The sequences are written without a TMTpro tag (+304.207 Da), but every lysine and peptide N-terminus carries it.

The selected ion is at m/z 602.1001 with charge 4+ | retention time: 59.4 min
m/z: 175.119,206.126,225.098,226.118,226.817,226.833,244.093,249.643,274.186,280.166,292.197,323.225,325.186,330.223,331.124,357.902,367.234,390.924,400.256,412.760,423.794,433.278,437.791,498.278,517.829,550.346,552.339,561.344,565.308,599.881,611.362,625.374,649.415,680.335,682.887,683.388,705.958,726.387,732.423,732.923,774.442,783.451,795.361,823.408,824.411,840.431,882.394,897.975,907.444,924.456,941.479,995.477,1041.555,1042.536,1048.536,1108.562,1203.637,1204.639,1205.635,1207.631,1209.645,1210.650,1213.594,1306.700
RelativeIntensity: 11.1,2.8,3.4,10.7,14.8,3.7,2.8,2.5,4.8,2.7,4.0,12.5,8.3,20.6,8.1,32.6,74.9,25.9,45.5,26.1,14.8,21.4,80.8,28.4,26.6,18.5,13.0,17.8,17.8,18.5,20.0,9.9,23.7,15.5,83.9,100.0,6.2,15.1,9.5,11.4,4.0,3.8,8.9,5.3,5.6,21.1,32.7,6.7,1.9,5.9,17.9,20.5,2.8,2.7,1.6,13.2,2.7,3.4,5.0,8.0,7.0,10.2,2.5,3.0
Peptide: KHPQVVIISDDIYNR - firm
Modified residues: only the fixed ones
Theoretical neutral mass: 2404.3724 Da
Explained intensity: 41%
Cleavages seen: 10 of 14
Protein: Aspartate aminotransferase (aspC, Q6MQ59)
Protein positions: 195-209
Species: Bdellovibrio bacteriovorus
Precursor neutral mass: 2404.371 Da
Order not shown by the fragments: K1-H2, P3-Q4, I12-N14
Marked peaks: 175.119: y1+, 292.197: b2+++, 325.186: internal-PQV, 367.234: b4+++, 400.256: b5+++, 433.278: b6+++, 437.791: b2++, 550.346: b4++, 565.308: y4+, 599.881: b5++, 649.415: b6++, 680.335: y5+, 705.958: b7++, 795.361: y6+, 882.394: y7+, 995.477: y8+, 1108.562: y9+, 1207.631: y10+, 1306.700: y11+

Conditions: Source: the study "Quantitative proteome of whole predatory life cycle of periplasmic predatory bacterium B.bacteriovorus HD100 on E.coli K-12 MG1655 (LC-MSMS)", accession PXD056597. Sample origin: Bdellovibrio bacteriovorus HD100. Sample details: strain: HD100 and K-12 MG1655; material: cell pellet; genotype: wild type; medium: Ca/HEPES buffer. Digestion enzyme: trypsin. The mass spectrometer was Orbitrap Fusion Lumos.